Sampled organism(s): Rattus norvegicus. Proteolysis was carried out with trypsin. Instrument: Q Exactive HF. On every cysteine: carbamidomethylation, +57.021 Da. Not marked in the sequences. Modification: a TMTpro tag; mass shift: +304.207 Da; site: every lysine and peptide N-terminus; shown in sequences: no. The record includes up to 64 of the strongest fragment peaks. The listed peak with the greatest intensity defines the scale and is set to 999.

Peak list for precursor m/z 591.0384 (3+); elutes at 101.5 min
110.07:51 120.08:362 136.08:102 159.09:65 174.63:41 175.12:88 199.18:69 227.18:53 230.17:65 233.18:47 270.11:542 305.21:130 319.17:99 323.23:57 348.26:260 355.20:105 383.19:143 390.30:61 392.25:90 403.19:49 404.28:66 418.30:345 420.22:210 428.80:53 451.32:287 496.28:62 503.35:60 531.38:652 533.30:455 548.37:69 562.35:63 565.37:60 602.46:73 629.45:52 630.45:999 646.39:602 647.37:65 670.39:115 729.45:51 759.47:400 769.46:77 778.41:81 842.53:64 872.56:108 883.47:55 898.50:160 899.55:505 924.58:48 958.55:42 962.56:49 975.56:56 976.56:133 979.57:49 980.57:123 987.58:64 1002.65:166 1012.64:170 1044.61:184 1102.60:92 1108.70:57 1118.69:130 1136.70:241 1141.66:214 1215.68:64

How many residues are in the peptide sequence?
The peptide has 14 residues.

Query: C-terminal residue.
Arginine, R.

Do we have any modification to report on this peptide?
No, none.

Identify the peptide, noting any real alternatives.
LLVPGDLLILTGSR [99%]

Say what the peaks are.
175.12 y1+, 199.18 int. LL-CO, 227.18 int. LL, 270.11 int. PGD, 305.21 cleaved tag, 319.17 y3+, 383.19 int. PGDL, 390.30 a1+, 403.19 y4-NH3+, 418.30 b1+, 420.22 y4+, 496.28 int. PGDLL, 531.38 b2+, 533.30 y5+, 602.46 a3+, 630.45 b3+, 646.39 y6+, 759.47 y7+, 872.56 y8+, 899.55 b6+, 987.58 y9+, 1012.64 b7+, 1044.61 y10+, 1141.66 y11+